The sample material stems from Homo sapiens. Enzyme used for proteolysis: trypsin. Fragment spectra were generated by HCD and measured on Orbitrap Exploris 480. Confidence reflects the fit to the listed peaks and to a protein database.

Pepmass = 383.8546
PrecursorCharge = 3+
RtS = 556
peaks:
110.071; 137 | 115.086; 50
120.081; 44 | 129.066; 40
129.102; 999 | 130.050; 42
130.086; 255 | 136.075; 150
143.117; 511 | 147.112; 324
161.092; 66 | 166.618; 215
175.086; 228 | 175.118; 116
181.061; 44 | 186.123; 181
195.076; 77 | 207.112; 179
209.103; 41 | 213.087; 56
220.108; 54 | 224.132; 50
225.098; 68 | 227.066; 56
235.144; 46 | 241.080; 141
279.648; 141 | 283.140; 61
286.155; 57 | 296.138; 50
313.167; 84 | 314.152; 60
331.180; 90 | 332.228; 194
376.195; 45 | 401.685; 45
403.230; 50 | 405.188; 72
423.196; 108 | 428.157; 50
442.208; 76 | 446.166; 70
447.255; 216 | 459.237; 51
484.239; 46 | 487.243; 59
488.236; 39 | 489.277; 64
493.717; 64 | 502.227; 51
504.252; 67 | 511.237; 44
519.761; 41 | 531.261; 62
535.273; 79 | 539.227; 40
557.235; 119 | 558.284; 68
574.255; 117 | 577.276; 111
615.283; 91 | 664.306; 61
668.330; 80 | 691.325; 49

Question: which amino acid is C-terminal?
K = lysine.

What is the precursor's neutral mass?
By the relation M = (m/z − 1.00728) × 3, M is 1148.542 Da.

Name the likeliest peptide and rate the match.
  KW(ox)QDEDGKK (90%)

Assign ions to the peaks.
129.102 y1-H2O
147.112 y1
130.086 y1-NH3
447.255 y4
166.618 y3^2
332.228 y3
279.648 y5-H2O^2
557.235 b4-NH3
574.255 b4
331.180 b2
313.167 b2-H2O
442.208 b3-NH3
446.166 internal-W(ox)QD
558.284 y5-H2O
493.717 b8-NH3^2
314.152 b2-NH3
459.237 b3
502.227 b8^2
224.132 y4^2
691.325 y6
401.685 y7-NH3^2
511.237 y8^2

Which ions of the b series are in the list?
b2, b3, b4 and b8.

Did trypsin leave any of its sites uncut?
No cut occurred after K1 and K8, so the count is 2.

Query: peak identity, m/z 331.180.
m/z: 331.180 | Ion: b2 | Description: the first 2 residues (KW), charge 1+

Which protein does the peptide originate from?
Large ribosomal subunit protein uL3 (RPL3, P39023), residues 136 to 144.